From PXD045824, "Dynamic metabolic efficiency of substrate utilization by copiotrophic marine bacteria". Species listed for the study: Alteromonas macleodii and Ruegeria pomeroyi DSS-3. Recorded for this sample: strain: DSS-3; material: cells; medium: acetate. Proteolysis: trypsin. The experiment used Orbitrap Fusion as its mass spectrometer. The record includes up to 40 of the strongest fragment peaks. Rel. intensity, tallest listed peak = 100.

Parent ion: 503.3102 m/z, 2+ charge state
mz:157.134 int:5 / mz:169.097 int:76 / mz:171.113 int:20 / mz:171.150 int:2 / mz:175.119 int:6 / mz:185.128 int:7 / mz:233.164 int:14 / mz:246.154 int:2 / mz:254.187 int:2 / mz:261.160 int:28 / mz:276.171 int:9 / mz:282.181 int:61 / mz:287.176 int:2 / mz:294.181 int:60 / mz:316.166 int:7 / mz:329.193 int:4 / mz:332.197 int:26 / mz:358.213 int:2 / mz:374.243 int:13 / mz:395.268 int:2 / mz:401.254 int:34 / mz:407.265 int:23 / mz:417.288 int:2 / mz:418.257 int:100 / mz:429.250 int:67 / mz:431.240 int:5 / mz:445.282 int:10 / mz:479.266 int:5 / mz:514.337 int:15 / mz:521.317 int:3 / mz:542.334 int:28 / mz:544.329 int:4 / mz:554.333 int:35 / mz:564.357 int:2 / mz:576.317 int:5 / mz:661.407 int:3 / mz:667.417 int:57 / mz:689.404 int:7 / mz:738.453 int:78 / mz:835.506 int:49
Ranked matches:
- GIPALFIFK: confident, 99%
Mods: none; Calculated mass: 1004.6059 Da; Bonds covered: 6 of 8; Taxon: Ruegeria pomeroyi; Neutral mass: 1004.606 Da; Order not shown by the fragments: G1-I2, F8-K9
Matched peaks: y7++ (418.257), y6 (738.453), int(PA) (169.097), int(PALF) (429.250), int(IPA) (282.181), y2 (294.181), y5 (667.417), y7 (835.506), y4 (554.333), int(PALFI) (542.334), int(LF) (261.160), int(ALF) (332.197), y3 (407.265), b2 (171.113), int(LF-CO) (233.164), int(LFI) (374.243), int(ALFI) (445.282), y2-H2O (276.171), int(AL) (185.128), int(PALFIF) (689.404), int(AL-CO) (157.134), int(IPAL) (395.268)